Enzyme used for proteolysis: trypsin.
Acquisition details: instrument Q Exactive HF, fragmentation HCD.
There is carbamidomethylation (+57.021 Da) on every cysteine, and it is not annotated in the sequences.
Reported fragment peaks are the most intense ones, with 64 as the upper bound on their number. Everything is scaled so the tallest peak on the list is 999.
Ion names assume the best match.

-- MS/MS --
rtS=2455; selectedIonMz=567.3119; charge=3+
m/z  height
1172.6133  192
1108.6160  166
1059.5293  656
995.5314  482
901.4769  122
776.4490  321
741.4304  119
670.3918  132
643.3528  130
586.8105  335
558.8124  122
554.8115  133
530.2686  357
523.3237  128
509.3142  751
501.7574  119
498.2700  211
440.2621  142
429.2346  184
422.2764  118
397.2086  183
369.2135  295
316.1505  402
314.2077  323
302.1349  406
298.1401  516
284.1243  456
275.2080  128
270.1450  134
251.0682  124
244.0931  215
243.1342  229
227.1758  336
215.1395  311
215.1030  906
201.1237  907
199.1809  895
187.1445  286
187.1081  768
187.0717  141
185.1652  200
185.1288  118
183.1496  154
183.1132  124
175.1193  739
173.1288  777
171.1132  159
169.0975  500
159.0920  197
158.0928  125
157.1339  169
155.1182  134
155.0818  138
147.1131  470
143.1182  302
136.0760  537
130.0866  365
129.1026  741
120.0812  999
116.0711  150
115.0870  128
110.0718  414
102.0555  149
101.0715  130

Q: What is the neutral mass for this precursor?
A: The expression (m/z − 1.00728) × 3 evaluates to 1698.914 Da.

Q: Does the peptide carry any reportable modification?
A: Yes, the peptide carries oxidation on M10.

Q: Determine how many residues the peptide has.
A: A total of 16 residues.

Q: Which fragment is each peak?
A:
120.0812	Imm-F
215.1030	b2
187.1081	a2
129.1026	y1-H2O
1059.5293	y10
298.1401	int(DSI-H2O)
995.5314	y10-CH4SO
147.1131	y1
284.1243	b3-H2O
302.1349	b3
316.1505	int(DSI)
130.0866	y1-NH3
530.2686	y10(2+)
586.8105	y11(2+)
314.2077	int(SII)
498.2700	y10-CH4SO(2+)
1172.6133	y11
429.2346	int(DSII)
397.2086	b4-H2O
1108.6160	y11-CH4SO
554.8115	y11-CH4SO(2+)
670.3918	y5
643.3528	y12(2+)
523.3237	y4
275.2080	y2
501.7574	y9(2+)
741.4304	y6
422.2764	y3

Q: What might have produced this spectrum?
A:
1) VDSIIIGGGM(ox)AFTFKK [secure]

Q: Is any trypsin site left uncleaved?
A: No cut occurred after K15, so the count is 1.